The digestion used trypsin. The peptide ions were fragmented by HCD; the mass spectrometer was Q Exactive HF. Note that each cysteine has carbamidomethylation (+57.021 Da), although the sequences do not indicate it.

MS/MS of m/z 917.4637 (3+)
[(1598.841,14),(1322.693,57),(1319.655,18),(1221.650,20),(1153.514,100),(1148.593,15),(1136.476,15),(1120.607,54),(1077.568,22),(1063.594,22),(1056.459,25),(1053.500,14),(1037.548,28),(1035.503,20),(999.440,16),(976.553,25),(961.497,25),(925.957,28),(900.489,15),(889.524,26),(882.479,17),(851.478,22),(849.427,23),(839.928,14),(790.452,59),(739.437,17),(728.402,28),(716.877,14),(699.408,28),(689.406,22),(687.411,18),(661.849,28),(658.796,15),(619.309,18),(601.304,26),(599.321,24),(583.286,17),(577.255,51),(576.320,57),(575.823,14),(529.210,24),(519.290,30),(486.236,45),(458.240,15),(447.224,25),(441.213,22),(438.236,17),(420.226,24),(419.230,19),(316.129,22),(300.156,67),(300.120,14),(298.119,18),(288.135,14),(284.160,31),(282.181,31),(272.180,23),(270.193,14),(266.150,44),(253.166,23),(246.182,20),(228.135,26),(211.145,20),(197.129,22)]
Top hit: TAPSVYPLAPVCGDTTGSSVTLGCLVK
Conf.: 0.99
Modifications: only the fixed ones
Bond coverage: 13 of 26
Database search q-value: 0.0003
Measured neutral mass: 2749.369 Da
Peptide ends: one end was not made by the enzyme
Residues whose order the peaks leave open: T1-Y6, P7-A9, P10-D14, C24-L25, V26-K27
Marked peaks: y2+ 246.182, int. PSV-H2O 266.150, int. PLA 282.181, int. PSV 284.160, b5-H2O+ 438.236, int. PSVY 447.224, y4+ 519.290, int. PVCGD 529.210, y5+ 576.320, b6-H2O+ 601.304, b6+ 619.309, y13++ 661.849, y6+ 689.406, y7+ 790.452, b9-H2O+ 882.479, y8+ 889.524, b9+ 900.489, y18++ 925.957, y9+ 976.553, y10+ 1063.594, y11+ 1120.607, y12+ 1221.650, y13+ 1322.693